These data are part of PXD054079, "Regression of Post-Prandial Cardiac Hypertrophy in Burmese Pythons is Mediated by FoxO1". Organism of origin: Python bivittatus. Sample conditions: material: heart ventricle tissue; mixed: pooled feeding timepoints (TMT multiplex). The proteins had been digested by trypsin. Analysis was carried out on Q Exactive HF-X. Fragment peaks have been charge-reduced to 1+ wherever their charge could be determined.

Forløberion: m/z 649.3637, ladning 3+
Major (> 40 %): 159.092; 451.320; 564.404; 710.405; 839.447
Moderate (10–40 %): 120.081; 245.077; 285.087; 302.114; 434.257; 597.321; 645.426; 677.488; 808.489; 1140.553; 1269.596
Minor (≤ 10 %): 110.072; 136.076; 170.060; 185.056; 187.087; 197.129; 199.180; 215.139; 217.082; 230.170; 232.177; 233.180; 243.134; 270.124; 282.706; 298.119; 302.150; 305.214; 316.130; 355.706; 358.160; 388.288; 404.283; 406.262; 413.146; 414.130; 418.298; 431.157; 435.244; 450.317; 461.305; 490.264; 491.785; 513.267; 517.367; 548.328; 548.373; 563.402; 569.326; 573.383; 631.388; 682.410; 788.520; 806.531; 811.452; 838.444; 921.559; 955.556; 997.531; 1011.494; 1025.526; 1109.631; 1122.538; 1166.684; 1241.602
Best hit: (+304.21)-EYLEWDEILK(+304.21) (high)
Mods: a TMTpro tag on the N-terminus and a TMTpro tag on K10
Theoretical neutral mass: 1945.0694 Da
Backbone bonds with an ion: 9 of 9
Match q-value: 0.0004
Taxon: Python bivittatus
Residues whose order the peaks leave open: none
Peak identities: b4 at 839.45 | y2 at 564.40 | y1 at 451.32 | imm W at 159.09 | b3 at 710.41 | b2 at 597.32 | b7 at 1269.60 | b6 at 1140.55 | internal WD at 302.11 | internal DE at 245.08 | b1 at 434.26 | y3 at 677.49 | imm Y at 136.08 | b5 at 1025.53 | internal EWD at 431.16 | a4 at 811.45 | internal EW-H2O at 298.12 | y4 at 806.53 | cleaved tag at 305.21 | internal EWD-H2O at 413.15 | a3 at 682.41 | y5 at 921.56 | internal LE-CO at 215.14 | a2 at 569.33 | a7 at 1241.60 | a5 at 997.53 | internal LE at 243.13 | internal DE-CO at 217.08 | b6-H2O at 1122.54 | y2^2 at 282.71 | y4-H2O at 788.52 | internal DEI at 358.16 | a1 at 406.26 | internal EW at 316.13